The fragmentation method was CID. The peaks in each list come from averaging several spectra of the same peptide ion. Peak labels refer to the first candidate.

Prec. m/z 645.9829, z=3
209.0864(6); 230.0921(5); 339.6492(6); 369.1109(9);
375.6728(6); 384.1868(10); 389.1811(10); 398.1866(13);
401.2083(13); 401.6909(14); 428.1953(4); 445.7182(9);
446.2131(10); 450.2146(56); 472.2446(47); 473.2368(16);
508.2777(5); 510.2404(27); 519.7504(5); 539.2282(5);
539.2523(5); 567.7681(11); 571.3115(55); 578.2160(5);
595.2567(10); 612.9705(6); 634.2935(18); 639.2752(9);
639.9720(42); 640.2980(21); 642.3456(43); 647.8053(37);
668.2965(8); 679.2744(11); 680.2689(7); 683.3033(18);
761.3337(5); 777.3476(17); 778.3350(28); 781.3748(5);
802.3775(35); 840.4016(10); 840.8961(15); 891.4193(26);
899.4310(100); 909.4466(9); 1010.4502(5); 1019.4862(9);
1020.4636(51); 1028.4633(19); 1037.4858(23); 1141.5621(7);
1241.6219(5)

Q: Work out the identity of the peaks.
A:
401.2083 → y3
472.2446 → y4
571.3115 → y5
642.3456 → y6
802.3775 → y7
401.6909 → y7 2+
899.4310 → y8
450.2146 → y8 2+
1028.4633 → y9
1141.5621 → y10
840.4016 → y16 2+
595.2567 → b6
398.1866 → b8 2+
1037.4858 → b10
567.7681 → b11 2+
683.3033 → b13 2+
384.1868 → y3-NH3
1010.4502 → y9-H2O
578.2160 → b6-NH3
679.2744 → b7-NH3
339.6492 → b7-H2O 2+
777.3476 → b8-H2O
778.3350 → b8-NH3
389.1811 → b8-H2O 2+
891.4193 → b9-NH3
445.7182 → b9-H2O 2+
446.2131 → b9-NH3 2+
1019.4862 → b10-H2O
1020.4636 → b10-NH3
510.2404 → b10-H2O 2+
639.2752 → b12-NH3 2+
639.9720 → prec-H2O 3+
640.2980 → prec-NH3 3+
428.1953 → internal-PC[Carbamidomethyl]AV
680.2689 → b7-NH3 13C
840.8961 → y16 2+ 13C

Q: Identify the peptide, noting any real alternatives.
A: QQGSGHTVLEPC[Carbamidomethyl]AVAPER (0.99)

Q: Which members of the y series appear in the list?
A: y3, y4, y5, y6, y7, y8, y9, y10 and y16.

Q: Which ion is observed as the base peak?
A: Ion: y8. m/z: 899.4310. Corresponds to the last 8 residues (PCAVAPER), charge 1+.

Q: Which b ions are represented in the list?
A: b6, b8, b10, b11 and b13.